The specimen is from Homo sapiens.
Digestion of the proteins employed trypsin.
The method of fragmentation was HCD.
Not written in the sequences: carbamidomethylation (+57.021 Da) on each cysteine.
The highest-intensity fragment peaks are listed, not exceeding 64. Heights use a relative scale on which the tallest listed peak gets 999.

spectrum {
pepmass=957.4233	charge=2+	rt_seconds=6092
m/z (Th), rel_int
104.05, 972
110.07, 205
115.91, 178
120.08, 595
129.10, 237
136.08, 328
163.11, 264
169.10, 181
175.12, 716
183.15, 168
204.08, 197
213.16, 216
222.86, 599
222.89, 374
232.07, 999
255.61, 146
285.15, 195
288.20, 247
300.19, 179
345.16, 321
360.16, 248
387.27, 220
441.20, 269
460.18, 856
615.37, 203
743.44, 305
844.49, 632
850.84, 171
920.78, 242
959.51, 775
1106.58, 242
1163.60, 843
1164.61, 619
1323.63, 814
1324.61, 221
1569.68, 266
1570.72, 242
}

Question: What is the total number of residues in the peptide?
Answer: Length: 17 residues.

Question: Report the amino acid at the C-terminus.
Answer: R, that is, arginine.

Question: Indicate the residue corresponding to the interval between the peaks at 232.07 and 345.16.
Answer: It works out to 113.09, which fits leucine or isoleucine (L/I) (residue mass 113.08).

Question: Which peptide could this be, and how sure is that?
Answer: [Carbamyl]-GMLDMCGFDTGALDVIR
Estimated confidence: probable, 90%
Also possible: none in contention

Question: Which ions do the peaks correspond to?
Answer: 175.12 (y1), 288.20 (y2), 387.27 (y3), 615.37 (y5), 743.44 (y7), 844.49 (y8), 959.51 (y9), 1106.58 (y10), 1163.60 (y11), 1323.63 (y12), 1569.68 (y14), 232.07 (b2), 345.16 (b3), 460.18 (b4), 204.08 (a2), 213.16 (internal-VI), 360.16 (internal-MLD), 104.05 (imm(M)), 120.08 (imm(F))

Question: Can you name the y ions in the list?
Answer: y1, y2, y3, y5, y7, y8, y9, y10, y11, y12 and y14.